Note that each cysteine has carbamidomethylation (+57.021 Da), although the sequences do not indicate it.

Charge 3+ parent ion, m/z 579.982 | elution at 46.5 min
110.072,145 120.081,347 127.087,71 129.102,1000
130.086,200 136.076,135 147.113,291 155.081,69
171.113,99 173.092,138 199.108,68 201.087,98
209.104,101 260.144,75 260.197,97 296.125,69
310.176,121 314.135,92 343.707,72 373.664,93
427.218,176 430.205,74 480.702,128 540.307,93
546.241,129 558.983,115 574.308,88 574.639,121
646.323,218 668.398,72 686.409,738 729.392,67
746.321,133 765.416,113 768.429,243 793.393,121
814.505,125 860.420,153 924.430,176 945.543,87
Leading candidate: KAM[Oxidation]EGIFMKPSELLK (probable)
Molecular formula: C78H132N18O22S2; Calculated monoisotopic mass: 1736.9205 Da; Bonds covered: 6 of 14; Observed mass: 1736.924 Da
Peak labels: y1-18 (129.102) | y6 (686.409) | immonium F (120.081) | y1 (147.113) | b6 (646.323) | y1-17 (130.086) | b8 (924.430) | int(PSEL) (427.218) | y7 (814.505) | prec-17^3 13C (574.639) | b7 (793.393) | int(GI) (171.113) | y2 (260.197) | int(PSELL) (540.307) | int(PSE) (314.135) | prec-17^3 (574.308) | y8 (945.543) | int(MK) (260.144) | y6^2 (343.707) | y6-18 (668.398) | int(PSE-18) (296.125) | b7-64 (729.392)

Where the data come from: Sampled organism(s): Homo sapiens. Spectra were acquired by HCD fragmentation.